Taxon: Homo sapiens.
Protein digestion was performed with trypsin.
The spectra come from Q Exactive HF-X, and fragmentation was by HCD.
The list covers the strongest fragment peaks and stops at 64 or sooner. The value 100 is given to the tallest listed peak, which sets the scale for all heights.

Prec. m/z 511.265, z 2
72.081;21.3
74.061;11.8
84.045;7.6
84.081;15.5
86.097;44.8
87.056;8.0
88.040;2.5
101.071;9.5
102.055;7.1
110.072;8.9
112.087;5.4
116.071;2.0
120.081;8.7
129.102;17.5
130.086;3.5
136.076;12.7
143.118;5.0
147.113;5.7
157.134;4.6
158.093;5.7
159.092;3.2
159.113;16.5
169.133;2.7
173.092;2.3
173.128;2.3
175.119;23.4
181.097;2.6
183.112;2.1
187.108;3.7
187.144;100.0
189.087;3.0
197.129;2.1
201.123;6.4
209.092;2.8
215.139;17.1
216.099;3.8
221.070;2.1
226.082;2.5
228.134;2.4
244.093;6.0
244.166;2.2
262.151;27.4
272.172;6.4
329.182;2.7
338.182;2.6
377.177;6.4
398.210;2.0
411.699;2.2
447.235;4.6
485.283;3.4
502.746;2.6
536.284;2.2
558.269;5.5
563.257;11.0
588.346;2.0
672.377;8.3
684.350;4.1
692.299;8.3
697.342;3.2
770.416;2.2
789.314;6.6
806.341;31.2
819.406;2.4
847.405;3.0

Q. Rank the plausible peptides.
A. [Gln->pyro-Glu]-QPVRGYYR
Reliability: confident

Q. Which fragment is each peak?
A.
y1 175.119
Imm-V 72.081
Imm-Y 136.076
Imm-Q 101.071
a1 84.045
y1-NH3 158.093
y4 558.269
Imm-R-NH3 112.087
b4-NH3 447.235
b6 684.350
y5-NH3 697.342
b7 847.405
b2 209.092
precursor-NH3^2 502.746
y2 338.182
a2 181.097
Further peaks fit a co-eluting peptide: TLNEWDSR, 2+, precursor 510.74. Ions: b2 215.139, y2 262.151, b3 329.182, y3 377.177, y4 563.257, y5 692.299, y6 806.341